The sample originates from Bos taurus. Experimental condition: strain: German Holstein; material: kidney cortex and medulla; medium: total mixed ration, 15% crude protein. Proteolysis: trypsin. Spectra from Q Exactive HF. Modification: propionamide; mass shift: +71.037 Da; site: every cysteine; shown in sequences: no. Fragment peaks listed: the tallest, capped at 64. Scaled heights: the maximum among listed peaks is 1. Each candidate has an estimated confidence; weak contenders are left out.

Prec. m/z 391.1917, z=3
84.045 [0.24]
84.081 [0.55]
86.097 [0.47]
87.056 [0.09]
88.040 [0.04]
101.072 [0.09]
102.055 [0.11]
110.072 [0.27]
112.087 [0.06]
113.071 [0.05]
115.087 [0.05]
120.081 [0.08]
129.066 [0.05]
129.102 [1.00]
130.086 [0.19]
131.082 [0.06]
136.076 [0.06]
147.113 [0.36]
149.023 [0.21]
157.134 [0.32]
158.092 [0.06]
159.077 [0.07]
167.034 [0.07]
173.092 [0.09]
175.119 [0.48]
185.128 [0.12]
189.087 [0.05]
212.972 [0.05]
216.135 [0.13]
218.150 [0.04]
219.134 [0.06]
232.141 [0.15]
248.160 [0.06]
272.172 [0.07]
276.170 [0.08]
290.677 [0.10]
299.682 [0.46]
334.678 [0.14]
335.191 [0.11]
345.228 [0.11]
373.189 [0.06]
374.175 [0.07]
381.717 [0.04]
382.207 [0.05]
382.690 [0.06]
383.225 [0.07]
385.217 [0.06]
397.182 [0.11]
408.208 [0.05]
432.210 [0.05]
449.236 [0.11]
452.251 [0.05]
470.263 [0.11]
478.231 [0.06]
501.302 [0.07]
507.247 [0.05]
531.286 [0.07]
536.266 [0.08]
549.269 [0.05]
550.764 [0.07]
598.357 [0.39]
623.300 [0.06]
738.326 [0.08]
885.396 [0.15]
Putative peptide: ASKFDSSNSTK
Confidence: near certain
Could also be: none in contention
Error: +1.4 ppm | Explained intensity: 37% | Cleavages seen: 10 of 10 | Neutral mass: 1170.553 Da | Residues whose order the peaks leave open: none
Marked peaks: 147.113 = y1 +K | 248.160 = y2 +T | 335.191 = y3 +S | 449.236 = y4 +N | 536.266 = y5 +S | 623.300 = y6 +S | 738.326 = y7 +D | 885.396 = y8 +F | 507.247 = y9(2+) +K | 550.764 = y10(2+) +S | 159.077 = b2 +AS | 549.269 = b5 +KFD | 129.102 = y1-H2O | 130.086 = y1-NH3 | 432.210 = y4-NH3 | 131.082 = a2 | 84.081 = imm. K-NH3 | 87.056 = imm. N | 88.040 = imm. D | 120.081 = imm. F